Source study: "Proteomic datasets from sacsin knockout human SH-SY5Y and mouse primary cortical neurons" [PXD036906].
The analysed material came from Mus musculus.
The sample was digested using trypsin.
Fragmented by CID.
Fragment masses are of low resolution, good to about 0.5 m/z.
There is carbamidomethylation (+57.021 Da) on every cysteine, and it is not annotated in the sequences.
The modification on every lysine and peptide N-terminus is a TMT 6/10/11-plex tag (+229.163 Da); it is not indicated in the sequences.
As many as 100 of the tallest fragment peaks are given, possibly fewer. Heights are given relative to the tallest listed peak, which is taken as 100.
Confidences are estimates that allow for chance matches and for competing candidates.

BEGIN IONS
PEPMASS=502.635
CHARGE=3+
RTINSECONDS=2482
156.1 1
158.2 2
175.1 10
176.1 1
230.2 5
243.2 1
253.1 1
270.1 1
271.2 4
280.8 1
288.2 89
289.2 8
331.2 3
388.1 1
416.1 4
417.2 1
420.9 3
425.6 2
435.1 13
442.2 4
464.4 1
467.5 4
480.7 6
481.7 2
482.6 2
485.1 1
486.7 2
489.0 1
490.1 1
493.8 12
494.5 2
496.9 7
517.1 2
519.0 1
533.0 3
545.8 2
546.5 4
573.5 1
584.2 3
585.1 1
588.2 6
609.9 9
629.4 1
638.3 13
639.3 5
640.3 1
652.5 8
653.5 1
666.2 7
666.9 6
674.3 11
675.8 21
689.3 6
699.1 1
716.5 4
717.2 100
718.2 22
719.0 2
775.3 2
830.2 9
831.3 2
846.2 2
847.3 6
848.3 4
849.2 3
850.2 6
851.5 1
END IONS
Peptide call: WPAQRPVPGIR (0.99)
PTMs: only the fixed ones
Bonds covered: 6 of 10
Species: Mus musculus
Measured neutral mass: 1504.883 Da
Ion assignments:
y1: 175.1
y2: 288.2
b1: 416.1
b1+i: 417.2
b5²⁺: 435.1
y4: 442.2
b7²⁺: 533.0
y10²⁺: 545.8
b3: 584.2
b3+i: 585.1
b9²⁺: 609.9
y6: 638.3
y6+i: 639.3